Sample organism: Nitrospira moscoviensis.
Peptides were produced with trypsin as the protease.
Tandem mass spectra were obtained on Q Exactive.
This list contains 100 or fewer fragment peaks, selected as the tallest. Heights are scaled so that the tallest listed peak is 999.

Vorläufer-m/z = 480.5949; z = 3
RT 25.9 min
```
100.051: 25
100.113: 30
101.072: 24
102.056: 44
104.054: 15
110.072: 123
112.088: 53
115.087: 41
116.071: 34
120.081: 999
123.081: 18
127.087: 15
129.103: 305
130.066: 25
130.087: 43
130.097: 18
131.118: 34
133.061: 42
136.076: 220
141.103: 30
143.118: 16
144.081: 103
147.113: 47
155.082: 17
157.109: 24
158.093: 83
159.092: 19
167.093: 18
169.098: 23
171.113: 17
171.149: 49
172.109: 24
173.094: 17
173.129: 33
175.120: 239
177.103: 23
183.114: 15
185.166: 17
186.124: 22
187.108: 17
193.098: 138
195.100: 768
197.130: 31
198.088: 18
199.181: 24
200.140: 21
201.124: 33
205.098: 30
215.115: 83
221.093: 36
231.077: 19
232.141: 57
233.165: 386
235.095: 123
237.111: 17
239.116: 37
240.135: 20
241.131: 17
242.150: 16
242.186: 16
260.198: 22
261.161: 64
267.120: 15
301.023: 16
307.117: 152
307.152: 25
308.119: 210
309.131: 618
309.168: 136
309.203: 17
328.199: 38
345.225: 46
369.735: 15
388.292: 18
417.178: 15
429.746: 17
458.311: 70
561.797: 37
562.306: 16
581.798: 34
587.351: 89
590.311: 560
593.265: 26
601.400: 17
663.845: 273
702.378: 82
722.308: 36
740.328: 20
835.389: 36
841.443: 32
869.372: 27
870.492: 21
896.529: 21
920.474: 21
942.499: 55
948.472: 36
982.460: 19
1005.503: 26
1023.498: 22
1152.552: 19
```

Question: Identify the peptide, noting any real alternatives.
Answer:
  LFGYTRDELLGR | firm

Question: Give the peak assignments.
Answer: {"102.056": "E immonium", "112.088": "R-NH3 immonium", "120.081": "F immonium", "136.076": "Y immonium", "143.118": "internal LG-CO", "157.109": "y1-H2O", "158.093": "y1-NH3", "171.113": "internal LG", "175.120": "y1", "177.103": "internal FG-CO", "193.098": "internal GY-CO", "205.098": "internal FG", "215.115": "y2-NH3", "221.093": "internal GY", "232.141": "y2", "233.165": "a2", "261.161": "b2", "328.199": "y3-NH3", "345.225": "y3", "429.746": "y7++", "458.311": "y4", "561.797": "y9++", "581.798": "y10-NH3++", "587.351": "y5", "590.311": "y10++", "663.845": "y11++", "702.378": "y6", "841.443": "y7-NH3", "942.499": "y8-NH3", "982.460": "b8"}

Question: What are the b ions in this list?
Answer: b2 and b8.

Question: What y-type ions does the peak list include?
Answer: y1, y2, y3, y4, y5, y6, y7, y9, y10 and y11.

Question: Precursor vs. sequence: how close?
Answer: Since the calculated m/z is 480.5929, the error works out to +4.2 ppm.

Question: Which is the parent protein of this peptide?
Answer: histidine kinase (NITMOv2_0173, A0A0K2G6N9), residues 328 to 339.